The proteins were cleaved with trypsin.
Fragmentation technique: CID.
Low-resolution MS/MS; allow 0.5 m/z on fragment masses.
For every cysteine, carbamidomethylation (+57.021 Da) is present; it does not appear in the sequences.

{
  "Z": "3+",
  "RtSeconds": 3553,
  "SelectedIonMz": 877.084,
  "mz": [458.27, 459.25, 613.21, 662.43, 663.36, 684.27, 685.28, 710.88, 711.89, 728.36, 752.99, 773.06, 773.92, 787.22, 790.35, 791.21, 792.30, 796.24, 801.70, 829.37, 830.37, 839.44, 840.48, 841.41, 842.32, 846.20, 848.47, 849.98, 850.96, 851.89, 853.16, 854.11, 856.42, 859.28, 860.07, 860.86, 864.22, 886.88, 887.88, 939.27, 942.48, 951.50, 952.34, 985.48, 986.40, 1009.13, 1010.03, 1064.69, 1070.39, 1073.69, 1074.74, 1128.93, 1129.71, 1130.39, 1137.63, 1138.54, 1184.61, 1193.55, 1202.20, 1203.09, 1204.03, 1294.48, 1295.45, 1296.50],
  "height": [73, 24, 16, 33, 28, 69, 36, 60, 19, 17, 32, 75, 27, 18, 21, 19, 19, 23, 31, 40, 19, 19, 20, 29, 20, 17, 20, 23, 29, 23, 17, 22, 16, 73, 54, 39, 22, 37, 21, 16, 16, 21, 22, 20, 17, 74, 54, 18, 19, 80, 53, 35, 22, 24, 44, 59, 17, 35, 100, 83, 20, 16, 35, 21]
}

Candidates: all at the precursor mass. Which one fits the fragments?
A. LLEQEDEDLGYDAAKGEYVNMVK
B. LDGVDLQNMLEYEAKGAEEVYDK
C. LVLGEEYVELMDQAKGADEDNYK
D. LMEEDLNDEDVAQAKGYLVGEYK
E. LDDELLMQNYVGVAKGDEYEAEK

Choice A, LLEQEDEDLGYDAAKGEYVNMVK. Count the b and y ions that match: 16 for A, 7 for B, 3 for C, 4 for D and 2 for E.

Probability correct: 99%
Annotation:
b5: 613.21
b12(2+): 710.88
b6: 728.36
y14(2+): 773.06
y21(3+): 801.70
y15(2+): 829.37
b7-H2O or y22(3+): 839.44
b15(2+): 846.20
y16(2+): 886.88
y8 or b17(2+): 939.27
y17(2+): 951.50
y18(2+): 1009.13
b19(2+): 1070.39
y19(2+): 1073.69
y20(2+): 1137.63
y10: 1138.54
y21(2+): 1202.20